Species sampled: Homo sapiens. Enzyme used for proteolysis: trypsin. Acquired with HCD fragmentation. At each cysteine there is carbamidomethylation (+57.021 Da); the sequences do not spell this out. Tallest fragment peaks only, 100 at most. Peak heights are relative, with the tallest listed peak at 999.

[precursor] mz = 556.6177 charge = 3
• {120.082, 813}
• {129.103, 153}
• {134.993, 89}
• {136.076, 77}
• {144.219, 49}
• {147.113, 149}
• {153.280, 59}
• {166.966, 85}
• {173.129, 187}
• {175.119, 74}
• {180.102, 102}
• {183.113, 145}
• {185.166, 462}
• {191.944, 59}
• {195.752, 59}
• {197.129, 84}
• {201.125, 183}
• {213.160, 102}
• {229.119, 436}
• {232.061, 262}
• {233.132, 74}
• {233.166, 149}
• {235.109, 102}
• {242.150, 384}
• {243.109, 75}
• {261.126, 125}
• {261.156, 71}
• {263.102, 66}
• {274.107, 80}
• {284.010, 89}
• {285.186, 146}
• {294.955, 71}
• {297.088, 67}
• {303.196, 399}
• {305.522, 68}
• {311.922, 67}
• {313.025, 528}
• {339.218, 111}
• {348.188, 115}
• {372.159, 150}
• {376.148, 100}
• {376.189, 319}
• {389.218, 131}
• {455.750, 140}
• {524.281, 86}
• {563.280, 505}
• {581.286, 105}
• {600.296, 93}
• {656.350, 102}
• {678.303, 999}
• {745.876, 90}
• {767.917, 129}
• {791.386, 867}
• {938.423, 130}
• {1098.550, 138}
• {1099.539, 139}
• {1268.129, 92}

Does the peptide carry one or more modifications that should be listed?
Yes, it carries oxidation on M7.

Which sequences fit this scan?
LDFLQLM(+15.99)IDSQNSK
Probability: 0.99
Lower-ranked matches: n/a

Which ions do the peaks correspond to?
y1+ at 147.11, y3+ at 348.19, y5+ at 563.28, y6+ at 678.30, y7+ at 791.39, y8+ at 938.42, b2+ at 229.12, b3+ at 376.19, y1-H2O+ at 129.10, y10-H2O++ at 581.29, b5-NH3+ at 600.30, a2+ at 201.13, internal LM(+15.99)-CO at 233.13, internal DF-CO at 235.11, internal LQ at 242.15, internal QN at 243.11, internal LM(+15.99) at 261.13, internal DF at 263.10, internal FLQ at 389.22, imm F at 120.08